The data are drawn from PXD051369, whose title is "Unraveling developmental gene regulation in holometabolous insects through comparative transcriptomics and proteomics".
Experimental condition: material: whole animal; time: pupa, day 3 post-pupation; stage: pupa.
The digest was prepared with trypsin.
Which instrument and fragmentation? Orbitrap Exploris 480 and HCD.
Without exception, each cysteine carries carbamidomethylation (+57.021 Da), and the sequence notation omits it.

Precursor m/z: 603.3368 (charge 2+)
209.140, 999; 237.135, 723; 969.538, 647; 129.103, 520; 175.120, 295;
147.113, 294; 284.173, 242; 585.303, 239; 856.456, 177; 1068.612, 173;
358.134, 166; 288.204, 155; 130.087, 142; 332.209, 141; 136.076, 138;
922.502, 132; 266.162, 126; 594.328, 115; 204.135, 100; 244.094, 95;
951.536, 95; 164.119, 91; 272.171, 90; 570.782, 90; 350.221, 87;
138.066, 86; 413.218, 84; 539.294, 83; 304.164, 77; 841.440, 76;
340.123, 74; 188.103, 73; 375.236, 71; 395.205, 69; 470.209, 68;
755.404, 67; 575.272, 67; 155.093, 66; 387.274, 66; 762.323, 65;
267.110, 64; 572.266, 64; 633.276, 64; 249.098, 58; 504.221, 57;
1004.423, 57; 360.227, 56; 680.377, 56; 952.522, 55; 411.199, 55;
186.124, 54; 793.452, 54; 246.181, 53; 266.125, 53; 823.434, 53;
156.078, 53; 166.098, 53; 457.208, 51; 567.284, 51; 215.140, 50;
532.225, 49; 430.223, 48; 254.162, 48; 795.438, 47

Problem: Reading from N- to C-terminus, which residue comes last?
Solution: K, that is, lysine.

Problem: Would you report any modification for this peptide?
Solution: No.

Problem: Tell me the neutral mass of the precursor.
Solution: 1204.659 Da, i.e. (m/z − 1.00728) × 2.

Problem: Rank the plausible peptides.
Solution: HVITTQIEHK
How sure: 0.99

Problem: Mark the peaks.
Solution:
  129.103 y1-H2O
  130.087 y1-NH3
  147.113 y1
  209.140 a2
  215.140 IT internal
  237.135 b2
  249.098 EH-H2O internal
  266.162 y2-H2O
  267.110 EH internal
  284.173 y2
  332.209 b3-H2O
  350.221 b3
  395.205 y3-H2O
  413.218 y3
  594.328 p-H2O²⁺
  680.377 b6
  755.404 y6
  793.452 b7
  856.456 y7
  922.502 b8
  951.536 y8-H2O
  952.522 y8-NH3
  969.538 y8
  1068.612 y9

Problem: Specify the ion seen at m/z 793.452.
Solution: It is b7 at m/z 793.452: the first 7 residues (HVITTQI), charge 1+.